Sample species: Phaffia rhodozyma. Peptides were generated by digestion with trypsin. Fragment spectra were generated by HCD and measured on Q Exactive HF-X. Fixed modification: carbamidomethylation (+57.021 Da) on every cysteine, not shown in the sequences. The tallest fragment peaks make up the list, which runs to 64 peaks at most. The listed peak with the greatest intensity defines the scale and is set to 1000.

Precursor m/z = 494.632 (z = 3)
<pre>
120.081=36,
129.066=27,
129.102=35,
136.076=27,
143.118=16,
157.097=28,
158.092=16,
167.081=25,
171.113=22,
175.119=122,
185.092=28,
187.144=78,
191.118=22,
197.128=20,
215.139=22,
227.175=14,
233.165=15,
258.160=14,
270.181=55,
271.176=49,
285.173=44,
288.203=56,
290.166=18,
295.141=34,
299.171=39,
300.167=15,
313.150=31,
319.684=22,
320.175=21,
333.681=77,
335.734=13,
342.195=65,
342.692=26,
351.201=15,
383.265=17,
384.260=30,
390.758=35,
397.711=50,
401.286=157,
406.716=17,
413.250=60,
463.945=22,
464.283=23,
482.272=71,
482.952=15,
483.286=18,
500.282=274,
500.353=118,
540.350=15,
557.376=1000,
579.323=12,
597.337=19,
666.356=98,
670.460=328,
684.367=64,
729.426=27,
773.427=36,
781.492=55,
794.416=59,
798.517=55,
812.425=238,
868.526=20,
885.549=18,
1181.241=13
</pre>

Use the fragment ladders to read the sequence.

The neutral mass is 1480.874 Da for the 3+ precursor at m/z 494.632.

For the y series, read from the C-terminus and start from water plus a proton (19.018):
y1 175.119: +156.101 = R
y2 288.203: +113.084 = L/I
y3 401.286: +113.083 = L/I
y4 500.353: +99.067 = V
y5 557.376: +57.023 = G
y6 670.460: +113.084 = L/I
y7 798.517: +128.057 = Q
y8 885.549: +87.032 = S
Delta mass, final y ion to intact peptide (MH+): 596.33 = residues not identified by this step

Beginning at a proton (1.007), read the b ions from the N-terminus:
b2 300.167: +299.160 = perhaps L/I + W (order unknown)
b3 413.250: +113.083 = L/I
b4 500.282: +87.032 = S
b5 597.337: +97.055 = P
b6 684.367: +87.030 = S
b7 812.425: +128.058 = Q

Combined: [gap 299.160]LSPSQLGVLLR. These steps give only the mass of each gap. L is written for L/I.

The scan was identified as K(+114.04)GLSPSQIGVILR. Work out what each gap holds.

K(+114.04)G weighs 299.159, for the gap of 299.160.
Its calculated mass is 1480.873 Da, and the precursor gives 1480.874.

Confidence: 0.99
Ions assigned:
y1 175.119
y2 288.203
y3 401.286
y4 500.353
y5 557.376
y6 670.460
y6²⁺ 335.734
y7 798.517
y8 885.549
b2 300.167
b3 413.250
b4 500.282
b5 597.337
b5²⁺ 299.171
b6 684.367
b7 812.425
b7²⁺ 406.716
y1-NH3 158.092
y2-NH3 271.176
y3-NH3 384.260
y5-NH3 540.350
y7-NH3 781.492
y8-NH3 868.526
b4-H2O 482.272
b5-H2O 579.323
b5-H2O²⁺ 290.166
b6-H2O 666.356
b6-H2O²⁺ 333.681
b7-H2O 794.416
b7-H2O²⁺ 397.711
internal GV-CO 129.102
internal GL-CO 143.118
internal GV 157.097
internal SP-H2O 167.081
internal GL 171.113
internal SP 185.092
internal IL 227.175
internal IGV 270.181
internal PSQ-H2O 295.141
internal PSQ 313.150
internal IGVI 383.265